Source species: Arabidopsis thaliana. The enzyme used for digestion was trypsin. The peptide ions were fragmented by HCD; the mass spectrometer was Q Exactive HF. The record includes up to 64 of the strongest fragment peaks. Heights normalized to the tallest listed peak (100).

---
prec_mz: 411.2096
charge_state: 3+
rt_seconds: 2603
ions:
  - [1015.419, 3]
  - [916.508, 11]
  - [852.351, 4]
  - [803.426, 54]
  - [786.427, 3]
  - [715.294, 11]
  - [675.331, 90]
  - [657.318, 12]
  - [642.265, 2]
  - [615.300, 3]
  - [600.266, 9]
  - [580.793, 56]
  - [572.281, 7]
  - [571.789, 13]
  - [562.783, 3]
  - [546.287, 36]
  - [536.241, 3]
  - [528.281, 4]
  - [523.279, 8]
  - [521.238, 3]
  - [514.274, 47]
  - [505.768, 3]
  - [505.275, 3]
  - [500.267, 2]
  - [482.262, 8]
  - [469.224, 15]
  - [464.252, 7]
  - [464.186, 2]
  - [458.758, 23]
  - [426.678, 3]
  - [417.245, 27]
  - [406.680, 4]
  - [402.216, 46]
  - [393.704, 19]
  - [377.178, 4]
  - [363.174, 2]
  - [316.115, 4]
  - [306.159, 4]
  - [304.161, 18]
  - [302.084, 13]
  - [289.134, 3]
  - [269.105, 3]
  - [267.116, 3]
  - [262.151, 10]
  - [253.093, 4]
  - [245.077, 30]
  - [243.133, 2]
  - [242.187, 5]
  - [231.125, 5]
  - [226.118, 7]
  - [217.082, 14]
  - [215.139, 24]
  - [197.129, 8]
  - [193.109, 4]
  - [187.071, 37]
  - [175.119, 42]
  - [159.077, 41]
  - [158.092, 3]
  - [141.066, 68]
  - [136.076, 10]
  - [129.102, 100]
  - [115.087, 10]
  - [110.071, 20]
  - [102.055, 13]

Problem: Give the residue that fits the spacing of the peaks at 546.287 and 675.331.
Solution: The spacing comes out at 129.044. That corresponds to glutamate (E), residue mass 129.043.

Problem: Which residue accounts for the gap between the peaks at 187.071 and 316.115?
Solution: They sit 129.044 apart, and that matches glutamate (E) (residue mass 129.043).

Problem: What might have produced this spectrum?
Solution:
1. ADEIKEELER (99%)

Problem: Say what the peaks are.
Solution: imm. E (102.06), y1-NH3 (158.09), a2 (159.08), y1 (175.12), b2 (187.07), int(EI-CO) (215.14), int(DE-CO) (217.08), int(IK) (242.19), int(EI) (243.13), int(DE) (245.08), y2 (304.16), b3 (316.12), y6-NH3(2+) (393.70), y6(2+) (402.22), y3 (417.25), y7(2+) (458.76), y8-H2O(2+) (514.27), y8(2+) (523.28), y4-H2O (528.28), y4 (546.29), y9-H2O(2+) (571.79), y9-NH3(2+) (572.28), y9(2+) (580.79), y5-H2O (657.32), y5 (675.33), y6 (803.43), y7 (916.51)
Probable co-eluting peptide: IDKHMYHDMYMR (4+, m/z 410.68): y2 (306.16), y3 (469.22), y4 (600.27), y5 (715.29), y6 (852.35)